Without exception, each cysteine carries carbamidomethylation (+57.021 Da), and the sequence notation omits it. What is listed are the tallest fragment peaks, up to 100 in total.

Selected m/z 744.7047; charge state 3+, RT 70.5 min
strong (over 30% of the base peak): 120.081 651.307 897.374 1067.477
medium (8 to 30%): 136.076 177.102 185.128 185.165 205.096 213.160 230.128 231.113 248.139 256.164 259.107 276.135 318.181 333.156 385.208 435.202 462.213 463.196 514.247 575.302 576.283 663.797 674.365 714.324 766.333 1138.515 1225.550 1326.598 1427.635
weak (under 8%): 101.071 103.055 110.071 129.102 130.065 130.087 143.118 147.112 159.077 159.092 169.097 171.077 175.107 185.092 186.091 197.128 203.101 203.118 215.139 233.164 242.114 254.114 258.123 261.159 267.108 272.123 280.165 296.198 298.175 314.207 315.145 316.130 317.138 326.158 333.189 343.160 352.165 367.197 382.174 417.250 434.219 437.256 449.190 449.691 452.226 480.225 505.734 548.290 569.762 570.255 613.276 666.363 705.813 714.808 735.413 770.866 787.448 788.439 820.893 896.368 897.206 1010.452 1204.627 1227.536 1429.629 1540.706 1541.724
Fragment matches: a1 (101.071); imm(H) (110.071); imm(F) (120.081); internal-SA (159.077); internal-TT-28 (175.107); internal-FG-28 (177.102); internal-TT-18 (185.092); y1 (185.128); internal-IV-28 (185.165); internal-LT-18 (197.128); internal-TT (203.101); internal-FG (205.096); internal-IV (213.160); internal-LT (215.139); internal-FI-28 (233.164); a2 (248.139); y2 (256.164); b2-18 (258.123); b2-17 (259.107); internal-FI (261.159); internal-HE (267.108); b2 (276.135); internal-VLT-18 (296.198); internal-VLT (314.207); b3-18 (315.145); b3-17 (316.130); internal-GFI (318.181); y5^2+ (326.158); b3 (333.156); internal-FGF (352.165); y3-18 (367.197); y3 (385.208); internal-GFIV (417.250); y7^2+ (449.190); y7^2+ 13C (449.691); a4 (452.226); b4-18 (462.213); b4-17 (463.196); b4 (480.225); y8^2+ (505.734); y4 (514.247); y10^2+ (569.762); b5-18 (575.302); b5-17 (576.283); y11^2+ (613.276); y5 (651.307); y12^2+ (663.797); b6-18 (674.365); y13-17^2+ (705.813); y13^2+ (714.324); y6 (766.333); y14^2+ (770.866); b7-18 (787.448); b7-17 (788.439); y7 (897.374); y8 (1010.452); y9 (1067.477); y10 (1138.515); b12-18 (1204.627); y11 (1225.550); y12 (1326.598); y13 (1427.635); y14 (1540.706)
ID: QFGFIVLTTSAGIMDHEEAR[Label:13C(6)15N(4)] (prob. 99%)
Modified residues: a heavy SILAC label on R20 | Formula: C92[13C]6H152N22[15N]4O31S | Mass error: +0.1 ppm | Matched intensity: 79% | Backbone bonds with an ion: 17 of 19 | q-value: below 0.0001

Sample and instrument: The material is from Homo sapiens. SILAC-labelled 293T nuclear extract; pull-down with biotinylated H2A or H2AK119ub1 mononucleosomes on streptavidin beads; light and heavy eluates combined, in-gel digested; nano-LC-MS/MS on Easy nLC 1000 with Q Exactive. The sample: strain: HEK293T; material: nuclear extract pull-down; extract: mononucleosome pull-down, in-gel digest; bait: H2AK119ub1 mononucleosome and unmodified H2A mononucleosome mixed. The peptides come from proteins digested with trypsin. Instrument: Q Exactive (fragmentation by HCD).